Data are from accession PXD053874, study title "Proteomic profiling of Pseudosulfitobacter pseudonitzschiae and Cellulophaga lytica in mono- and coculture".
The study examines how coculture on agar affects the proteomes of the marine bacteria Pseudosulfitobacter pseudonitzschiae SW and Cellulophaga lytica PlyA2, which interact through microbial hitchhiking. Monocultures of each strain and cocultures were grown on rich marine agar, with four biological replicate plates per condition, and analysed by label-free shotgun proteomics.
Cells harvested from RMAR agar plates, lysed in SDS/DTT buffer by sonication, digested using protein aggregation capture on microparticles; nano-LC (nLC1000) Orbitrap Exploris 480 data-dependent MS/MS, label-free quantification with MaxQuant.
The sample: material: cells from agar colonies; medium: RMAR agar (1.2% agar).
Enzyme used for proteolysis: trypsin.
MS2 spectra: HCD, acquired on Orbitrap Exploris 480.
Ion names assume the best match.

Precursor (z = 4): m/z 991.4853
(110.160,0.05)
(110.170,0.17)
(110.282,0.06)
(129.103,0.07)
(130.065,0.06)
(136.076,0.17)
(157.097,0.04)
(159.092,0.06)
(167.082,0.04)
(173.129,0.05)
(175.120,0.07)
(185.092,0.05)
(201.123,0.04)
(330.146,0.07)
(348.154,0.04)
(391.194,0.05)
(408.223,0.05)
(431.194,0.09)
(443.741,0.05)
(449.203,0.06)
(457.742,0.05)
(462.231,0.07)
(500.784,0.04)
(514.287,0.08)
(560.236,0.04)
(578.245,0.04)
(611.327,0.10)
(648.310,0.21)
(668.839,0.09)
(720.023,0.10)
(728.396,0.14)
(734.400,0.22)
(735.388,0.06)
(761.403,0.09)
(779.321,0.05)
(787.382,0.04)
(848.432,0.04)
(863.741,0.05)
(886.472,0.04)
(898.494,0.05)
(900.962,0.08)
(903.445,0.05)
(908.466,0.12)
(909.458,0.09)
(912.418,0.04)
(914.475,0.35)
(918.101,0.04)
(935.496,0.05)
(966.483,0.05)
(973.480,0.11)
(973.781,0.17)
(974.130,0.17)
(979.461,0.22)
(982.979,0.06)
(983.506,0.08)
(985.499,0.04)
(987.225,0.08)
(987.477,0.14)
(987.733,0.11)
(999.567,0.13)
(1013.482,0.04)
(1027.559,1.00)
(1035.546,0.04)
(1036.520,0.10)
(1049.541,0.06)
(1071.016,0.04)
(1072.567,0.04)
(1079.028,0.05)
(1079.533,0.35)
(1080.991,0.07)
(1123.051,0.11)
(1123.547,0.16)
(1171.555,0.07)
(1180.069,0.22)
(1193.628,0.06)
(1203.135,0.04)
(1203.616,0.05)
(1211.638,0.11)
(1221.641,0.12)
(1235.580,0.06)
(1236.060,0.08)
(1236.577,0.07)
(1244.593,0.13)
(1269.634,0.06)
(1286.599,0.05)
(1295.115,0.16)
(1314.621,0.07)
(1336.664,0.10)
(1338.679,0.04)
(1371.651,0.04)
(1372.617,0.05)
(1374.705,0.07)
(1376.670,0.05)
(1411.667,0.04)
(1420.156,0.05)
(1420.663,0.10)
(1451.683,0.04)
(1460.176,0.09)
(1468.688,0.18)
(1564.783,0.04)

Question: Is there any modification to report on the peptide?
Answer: Yep: deamidation on N23.

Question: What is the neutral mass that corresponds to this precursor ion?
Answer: The value is 3961.912 Da, the product of (m/z − 1.00728) and 4.

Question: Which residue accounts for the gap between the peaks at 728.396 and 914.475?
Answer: The match is tryptophan (W): gap 186.079, residue mass 186.079.

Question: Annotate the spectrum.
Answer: 175.120 (y1+ +R); 391.194 (y3+ +SE); 462.231 (y4+ +A); 648.310 (y5+ +W); 761.403 (y6+ +I); 908.466 (y7+ +F); 1036.520 (y8+ +Q); 1221.641 (y10+ +GK); 611.327 (y10++); 1336.664 (y11+ +N[Deamidated]); 668.839 (y11++); 1451.683 (y12+ +D); 1564.783 (y13+ +L); 900.962 (y15++ +HV); 966.483 (y16++ +M); 1079.533 (y18++ +PE); 720.023 (y18+++); 1123.051 (y19++ +S); 1180.069 (y20++ +N); 1244.593 (y21++ +E); 1295.115 (y22++ +T); 863.741 (y22+++); 918.101 (y23+++ +Y); 1420.156 (y24++ +S); 1468.688 (y25++ +P); 979.461 (y25+++); 201.123 (b2+ +TV); 728.396 (b6+); 914.475 (b7+ +W); 457.742 (b7++); 1027.559 (b8+ +L); 514.287 (b8++); 1211.638 (b10+ +PS); 1374.705 (b11+ +Y); 903.445 (b15++); 1371.651 (b23++); 1203.616 (y10-H2O+); 1071.016 (y18-NH3++); 1171.555 (y20-NH3++); 1235.580 (y21-H2O++); 1236.060 (y21-NH3++); 1286.599 (y22-NH3++); 1411.667 (y24-NH3++); 1460.176 (y25-NH3++); 1193.628 (b10-H2O+); 173.129 (a2+); 999.567 (a8+); 987.225 (parent-NH3++++); 157.097 (int(PS-CO)); 167.082 (int(PS-H2O)); 185.092 (int(PS)); 330.146 (int(PSY-H2O)); 348.154 (int(PSY)); 449.203 (int(PSYT)); 578.245 (int(PSYTE)); 136.076 (imm(Y)); 159.092 (imm(W)); 987.477 (parent-NH3++++ 13C); 987.733 (parent-NH3++++ 13C2); 1123.547 (y19++ 13C); 1420.663 (y24++ 13C)

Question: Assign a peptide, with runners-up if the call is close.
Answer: TVIREEWLPSYTENSPEMHVLDN[Deamidated]GKQFIWASER
Confidence: secure, 99%
Other contenders: n/a

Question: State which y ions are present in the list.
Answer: y1, y3, y4, y5, y6, y7, y8, y10, y11, y12, y13, y15, y16, y18, y19, y20, y21, y22, y23, y24 and y25.

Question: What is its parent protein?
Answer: Dipeptidyl-peptidase IV (Celly_3275, F0RF75, Cellulophaga lytica), residues 285 to 317.

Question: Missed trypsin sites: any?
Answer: 2 (after R4 and K25).

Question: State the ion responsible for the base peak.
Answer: That peak, m/z 1027.559, is b8+: the first 8 residues (TVIREEWL), charge 1+.